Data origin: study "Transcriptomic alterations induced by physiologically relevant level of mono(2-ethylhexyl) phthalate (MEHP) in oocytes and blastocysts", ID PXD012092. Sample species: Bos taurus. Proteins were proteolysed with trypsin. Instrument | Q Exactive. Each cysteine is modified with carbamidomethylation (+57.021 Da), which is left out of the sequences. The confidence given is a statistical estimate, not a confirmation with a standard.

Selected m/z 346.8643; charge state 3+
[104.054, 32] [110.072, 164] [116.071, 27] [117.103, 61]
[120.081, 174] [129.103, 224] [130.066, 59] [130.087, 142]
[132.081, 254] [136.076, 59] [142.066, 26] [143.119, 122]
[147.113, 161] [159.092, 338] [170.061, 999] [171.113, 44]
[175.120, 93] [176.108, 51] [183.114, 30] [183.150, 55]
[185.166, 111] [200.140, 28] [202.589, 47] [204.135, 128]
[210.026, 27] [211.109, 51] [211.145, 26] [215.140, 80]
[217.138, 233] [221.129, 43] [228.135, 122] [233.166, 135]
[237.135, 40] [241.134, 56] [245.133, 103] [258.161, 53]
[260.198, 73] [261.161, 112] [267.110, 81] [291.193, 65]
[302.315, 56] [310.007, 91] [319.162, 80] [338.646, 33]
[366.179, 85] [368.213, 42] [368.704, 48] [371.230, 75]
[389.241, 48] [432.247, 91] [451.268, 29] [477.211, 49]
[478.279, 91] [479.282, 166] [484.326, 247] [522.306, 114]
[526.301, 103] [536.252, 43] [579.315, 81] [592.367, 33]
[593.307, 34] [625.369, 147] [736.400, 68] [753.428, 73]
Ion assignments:
y1 147.113
y2 260.198
y3 389.241
y4 526.301
y5 625.369
y6 753.428
y1-H2O 129.103
y1-NH3 130.087
y3-H2O 371.230
y6-NH3 736.400
y6-H2O++ 368.213
y6-NH3++ 368.704
a2 258.161
internal-VHE 366.179
Imm-H 110.072
Imm-W 159.092
Best match: WVQVHELK (firm)
Elemental formula: C49H75N13O12 | Mass error: +5.1 ppm | Bond coverage: 6 of 7 | Taxon: Bos taurus | Neutral mass: 1037.571 Da | Residues whose order the peaks leave open: W1-V2